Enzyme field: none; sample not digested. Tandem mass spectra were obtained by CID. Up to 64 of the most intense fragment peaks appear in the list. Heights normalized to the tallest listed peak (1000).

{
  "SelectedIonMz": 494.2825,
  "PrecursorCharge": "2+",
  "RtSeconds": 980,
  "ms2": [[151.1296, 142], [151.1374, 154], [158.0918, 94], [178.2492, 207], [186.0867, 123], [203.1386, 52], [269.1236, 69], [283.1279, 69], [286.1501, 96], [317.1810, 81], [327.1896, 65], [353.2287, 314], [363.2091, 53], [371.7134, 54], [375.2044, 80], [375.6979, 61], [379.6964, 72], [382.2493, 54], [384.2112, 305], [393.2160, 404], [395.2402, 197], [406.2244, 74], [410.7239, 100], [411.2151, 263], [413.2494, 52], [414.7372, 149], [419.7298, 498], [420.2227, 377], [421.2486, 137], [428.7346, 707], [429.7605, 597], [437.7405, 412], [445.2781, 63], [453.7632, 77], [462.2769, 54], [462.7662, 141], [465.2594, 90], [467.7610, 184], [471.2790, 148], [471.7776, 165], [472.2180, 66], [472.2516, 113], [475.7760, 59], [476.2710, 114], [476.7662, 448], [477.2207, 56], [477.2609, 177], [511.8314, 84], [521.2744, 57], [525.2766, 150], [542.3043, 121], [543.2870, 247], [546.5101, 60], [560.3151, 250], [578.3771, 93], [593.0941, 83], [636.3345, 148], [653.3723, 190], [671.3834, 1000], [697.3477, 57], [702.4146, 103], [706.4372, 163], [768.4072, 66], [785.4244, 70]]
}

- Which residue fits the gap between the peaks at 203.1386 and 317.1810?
  The interval measures 114.0424 and matches asparagine (N), residue mass 114.0429.

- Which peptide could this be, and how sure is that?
  ERVSAKNAL, very high

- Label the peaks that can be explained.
  158.0918 int NA-28 | 186.0867 int NA | 203.1386 y2 | 269.1236 b2-17 | 286.1501 b2 | 317.1810 y3 | 327.1896 b6-18^2 | 384.2112 b7-18^2 | 393.2160 b7^2 | 419.7298 b8-18^2 | 420.2227 b8-17^2 | 421.2486 y8-17^2 | 428.7346 b8^2 | 429.7605 y8^2 | 445.2781 y4 | 472.2516 b4 | 525.2766 b5-18 | 543.2870 b5 | 653.3723 b6-18 | 671.3834 b6 | 702.4146 y7 | 785.4244 b7
Further peaks fit a co-eluting peptide: RPVPKGATY, 2+, precursor 494.78. Ions: 283.1279 y2 | 353.2287 b3 | 578.3771 b5 | 636.3345 y6 | 706.4372 b7